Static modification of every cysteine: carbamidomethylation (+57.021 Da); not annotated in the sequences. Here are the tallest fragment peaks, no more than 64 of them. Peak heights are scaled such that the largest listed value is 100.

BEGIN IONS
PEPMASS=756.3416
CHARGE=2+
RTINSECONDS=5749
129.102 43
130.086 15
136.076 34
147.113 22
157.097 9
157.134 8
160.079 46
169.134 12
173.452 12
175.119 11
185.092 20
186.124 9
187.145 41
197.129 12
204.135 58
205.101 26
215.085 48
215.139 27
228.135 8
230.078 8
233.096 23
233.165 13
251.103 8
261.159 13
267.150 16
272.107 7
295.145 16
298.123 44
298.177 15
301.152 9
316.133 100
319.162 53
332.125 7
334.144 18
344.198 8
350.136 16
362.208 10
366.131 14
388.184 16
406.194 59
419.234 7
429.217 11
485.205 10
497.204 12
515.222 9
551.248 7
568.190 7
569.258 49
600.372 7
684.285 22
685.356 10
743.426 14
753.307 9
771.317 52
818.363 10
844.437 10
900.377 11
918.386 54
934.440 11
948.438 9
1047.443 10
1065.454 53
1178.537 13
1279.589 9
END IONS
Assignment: MTTLFFSDYSN(deam)GK
Estimated confidence: favoured
Also possible: MTTIFFSDYSN(deam)GK (outside chance)
These differ only by I and L, which have the same mass.
Neutral mass: 1510.669 Da
Fragment assignments (first sequence): 129.102 y1-H2O, 130.086 y1-NH3, 136.076 immonium Y, 147.113 y1, 186.124 y2-H2O, 187.145 internal TL-CO, 197.129 internal TL-H2O, 204.135 y2, 205.101 a2, 215.085 b2-H2O, 215.139 internal TL, 233.096 b2, 233.165 internal LF-CO, 251.103 internal YS, 261.159 internal LF, 267.150 internal FF-CO, 295.145 internal FF, 301.152 y3-H2O, 316.133 b3-H2O, 319.162 y3, 332.125 internal FSD-H2O, 334.144 b3, 344.198 internal TLF-H2O, 350.136 internal FSD, 362.208 internal TLF, 366.131 internal SDY, 388.184 y4-H2O, 406.194 y4, 429.217 b4-H2O, 497.204 internal FFSD, 551.248 y5-H2O, 569.258 y5, 684.285 y6, 753.307 y7-H2O, 771.317 y7, 900.377 y8-H2O, 918.386 y8, 1047.443 y9-H2O, 1065.454 y9, 1178.537 y10, 1279.589 y11

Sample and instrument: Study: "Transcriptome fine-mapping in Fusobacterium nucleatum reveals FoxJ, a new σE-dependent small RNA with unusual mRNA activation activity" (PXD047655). This sample is of Fusobacterium nucleatum subsp. nucleatum ATCC 23726 origin. Gel band excision with in-gel trypsin digestion, or reduction/alkylation, acetone precipitation, Lys-C/trypsin digestion of total protein; nanoLC-MS/MS on Orbitrap Fusion ETD with EASY-nLC 1000; MaxQuant label-free quantification. Sample conditions: strain: ATCC 23726; material: cells; genome: NZ_CP028109.1. Protease for the digest: trypsin. For these measurements the instrument was Orbitrap Fusion and fragmentation was done by HCD.